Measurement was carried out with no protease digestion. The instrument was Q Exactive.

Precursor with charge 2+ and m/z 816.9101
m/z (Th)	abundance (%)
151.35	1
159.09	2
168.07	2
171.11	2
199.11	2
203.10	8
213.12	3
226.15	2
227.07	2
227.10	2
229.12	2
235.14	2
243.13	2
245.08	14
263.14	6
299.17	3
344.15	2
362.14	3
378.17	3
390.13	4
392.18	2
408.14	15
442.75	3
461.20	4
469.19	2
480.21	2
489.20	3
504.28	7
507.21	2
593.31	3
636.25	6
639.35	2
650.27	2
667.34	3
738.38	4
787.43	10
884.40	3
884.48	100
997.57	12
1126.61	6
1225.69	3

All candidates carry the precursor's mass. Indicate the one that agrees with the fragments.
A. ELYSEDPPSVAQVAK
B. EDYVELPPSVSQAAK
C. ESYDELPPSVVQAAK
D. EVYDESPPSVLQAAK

B = EDYVELPPSVSQAAK.

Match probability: 99%
Peak identities: 884.48 [y9], 408.14 [b3], 245.08 [b2], 997.57 [y10], 787.43 [y8], 504.28 [y5], 636.25 [b5], 263.14 [internal YV], 1126.61 [y11], 390.13 [b3-H2O], 1225.69 [y12], 489.20 [b4-H2O], 442.75 [y9 2+], 378.17 [internal DYV], 229.12 [internal VE], 392.18 [internal YVE], 507.21 [b4], 235.14 [internal YV-CO], 227.07 [b2-H2O], 243.13 [internal EL]